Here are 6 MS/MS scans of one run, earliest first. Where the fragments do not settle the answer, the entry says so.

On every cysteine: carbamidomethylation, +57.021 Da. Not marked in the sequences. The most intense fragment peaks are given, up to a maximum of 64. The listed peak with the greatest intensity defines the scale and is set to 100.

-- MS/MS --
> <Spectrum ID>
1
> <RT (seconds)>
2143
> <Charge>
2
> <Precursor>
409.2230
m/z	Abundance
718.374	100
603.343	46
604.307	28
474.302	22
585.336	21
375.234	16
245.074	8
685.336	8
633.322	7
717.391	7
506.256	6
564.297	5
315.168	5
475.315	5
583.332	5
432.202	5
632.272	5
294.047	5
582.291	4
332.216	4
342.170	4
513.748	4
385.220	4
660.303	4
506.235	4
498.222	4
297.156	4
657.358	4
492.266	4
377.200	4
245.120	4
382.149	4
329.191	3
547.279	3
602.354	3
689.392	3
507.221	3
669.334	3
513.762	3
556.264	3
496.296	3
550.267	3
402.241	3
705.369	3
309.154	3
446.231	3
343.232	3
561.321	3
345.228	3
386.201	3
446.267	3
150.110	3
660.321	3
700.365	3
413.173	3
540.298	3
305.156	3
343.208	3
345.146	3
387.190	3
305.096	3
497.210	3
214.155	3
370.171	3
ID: VDEVISR
How sure: 0.85
Calculated mass: 816.4341 Da
Mass error: -3.3 ppm
Intensity explained: 47%
Organism: Schizosaccharomyces pombe
Ion assignments: [(245.12, "y2-NH3+"), (375.23, "y3+"), (474.30, "y4+"), (585.34, "y5-H2O+"), (603.34, "y5+"), (700.37, "y6-H2O+"), (718.37, "y6+")]

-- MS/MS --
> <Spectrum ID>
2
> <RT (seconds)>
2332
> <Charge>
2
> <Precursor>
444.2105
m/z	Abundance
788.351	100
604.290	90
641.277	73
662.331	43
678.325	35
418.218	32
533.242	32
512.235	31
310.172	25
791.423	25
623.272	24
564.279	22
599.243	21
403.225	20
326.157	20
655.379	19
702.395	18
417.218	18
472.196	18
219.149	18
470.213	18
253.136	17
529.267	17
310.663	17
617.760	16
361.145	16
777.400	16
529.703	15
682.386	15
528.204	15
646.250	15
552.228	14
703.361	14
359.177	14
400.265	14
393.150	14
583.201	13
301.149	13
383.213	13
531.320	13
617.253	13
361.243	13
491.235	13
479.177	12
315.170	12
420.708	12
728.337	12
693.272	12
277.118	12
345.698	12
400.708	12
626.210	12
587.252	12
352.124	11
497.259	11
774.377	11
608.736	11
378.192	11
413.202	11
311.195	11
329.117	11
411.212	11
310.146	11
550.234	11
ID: VFEDSYK
How sure: 0.65
Ion assignments: [(219.15, "a2+"), (310.17, "y2+"), (479.18, "FEDS internal"), (512.24, "y4+"), (623.27, "y5-H2O+"), (641.28, "y5+"), (788.35, "y6+")]

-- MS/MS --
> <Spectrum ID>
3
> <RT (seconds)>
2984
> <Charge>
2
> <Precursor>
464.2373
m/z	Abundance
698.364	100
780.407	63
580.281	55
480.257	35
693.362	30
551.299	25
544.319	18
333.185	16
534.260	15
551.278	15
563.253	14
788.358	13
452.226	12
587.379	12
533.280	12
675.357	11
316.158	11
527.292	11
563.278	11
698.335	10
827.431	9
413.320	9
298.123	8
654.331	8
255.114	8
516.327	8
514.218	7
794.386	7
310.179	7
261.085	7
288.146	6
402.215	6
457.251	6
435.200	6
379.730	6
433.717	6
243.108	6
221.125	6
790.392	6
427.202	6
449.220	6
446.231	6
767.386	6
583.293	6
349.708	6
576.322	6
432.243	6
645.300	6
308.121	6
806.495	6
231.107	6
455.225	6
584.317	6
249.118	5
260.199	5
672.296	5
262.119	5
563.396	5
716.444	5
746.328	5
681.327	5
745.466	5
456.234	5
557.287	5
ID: FSIQYNR
How sure: 0.80
Ion assignments: [(435.20, "y3-NH3+"), (452.23, "y3+"), (455.23, "precursor-H2O++"), (563.25, "y4-NH3+"), (580.28, "y4+"), (693.36, "y5+"), (780.41, "y6+")]

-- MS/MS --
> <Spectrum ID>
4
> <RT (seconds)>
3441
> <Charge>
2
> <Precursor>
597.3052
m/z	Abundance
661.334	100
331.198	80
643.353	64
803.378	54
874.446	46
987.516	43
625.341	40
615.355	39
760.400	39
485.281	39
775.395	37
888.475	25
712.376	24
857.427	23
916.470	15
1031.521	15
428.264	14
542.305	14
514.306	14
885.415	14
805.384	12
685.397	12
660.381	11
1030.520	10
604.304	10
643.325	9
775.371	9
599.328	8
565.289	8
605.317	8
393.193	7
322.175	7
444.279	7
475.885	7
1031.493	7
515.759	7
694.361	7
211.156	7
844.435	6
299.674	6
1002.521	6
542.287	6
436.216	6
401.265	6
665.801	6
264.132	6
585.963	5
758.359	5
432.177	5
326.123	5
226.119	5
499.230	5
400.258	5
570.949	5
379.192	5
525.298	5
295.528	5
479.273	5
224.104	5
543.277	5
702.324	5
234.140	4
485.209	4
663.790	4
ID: no peptide assigned

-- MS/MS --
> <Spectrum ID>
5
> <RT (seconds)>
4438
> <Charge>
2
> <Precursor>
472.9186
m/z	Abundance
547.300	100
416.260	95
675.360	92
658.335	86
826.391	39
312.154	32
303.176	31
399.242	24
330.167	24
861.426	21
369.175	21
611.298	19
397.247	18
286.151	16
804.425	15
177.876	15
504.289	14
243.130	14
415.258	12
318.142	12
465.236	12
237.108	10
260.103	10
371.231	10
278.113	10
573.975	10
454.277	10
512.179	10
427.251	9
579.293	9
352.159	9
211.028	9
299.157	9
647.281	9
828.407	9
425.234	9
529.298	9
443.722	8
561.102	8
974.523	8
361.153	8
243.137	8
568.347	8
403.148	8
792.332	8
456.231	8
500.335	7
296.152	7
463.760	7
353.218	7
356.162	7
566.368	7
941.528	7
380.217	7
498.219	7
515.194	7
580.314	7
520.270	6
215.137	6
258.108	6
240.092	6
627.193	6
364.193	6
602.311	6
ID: none found

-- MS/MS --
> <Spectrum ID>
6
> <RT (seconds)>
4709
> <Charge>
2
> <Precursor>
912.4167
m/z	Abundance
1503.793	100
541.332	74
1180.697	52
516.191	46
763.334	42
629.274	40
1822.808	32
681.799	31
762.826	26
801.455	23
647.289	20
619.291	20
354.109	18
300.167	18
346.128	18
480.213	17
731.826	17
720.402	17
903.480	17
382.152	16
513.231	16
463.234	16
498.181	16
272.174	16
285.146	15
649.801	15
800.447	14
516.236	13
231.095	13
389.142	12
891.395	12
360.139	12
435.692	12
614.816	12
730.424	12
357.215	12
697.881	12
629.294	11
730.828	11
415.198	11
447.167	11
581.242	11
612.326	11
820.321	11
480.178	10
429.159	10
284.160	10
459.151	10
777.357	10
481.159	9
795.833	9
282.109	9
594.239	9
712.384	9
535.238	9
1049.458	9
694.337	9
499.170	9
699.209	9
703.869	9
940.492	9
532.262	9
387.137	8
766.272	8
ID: unidentified

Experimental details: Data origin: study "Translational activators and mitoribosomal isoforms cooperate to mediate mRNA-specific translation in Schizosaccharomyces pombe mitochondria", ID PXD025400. The origin of the sample is Schizosaccharomyces pombe 927. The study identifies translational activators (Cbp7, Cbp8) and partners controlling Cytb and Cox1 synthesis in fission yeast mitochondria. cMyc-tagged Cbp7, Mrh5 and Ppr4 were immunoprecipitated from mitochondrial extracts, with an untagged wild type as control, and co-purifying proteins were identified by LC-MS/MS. Anti-cMyc immunoprecipitation from mitochondria (Mg2+), short SDS-PAGE migration, Coomassie staining, in-gel trypsin digestion; nanoElute C18 Aurora column 100 min gradient, timsTOF Pro PASEF DDA, m/z 100-1700. Recorded for this sample: material: mitochondria; extract: anti-cMyc immunoprecipitate. Proteins were subjected to digestion with trypsin. Spectrometer: timsTOF Pro.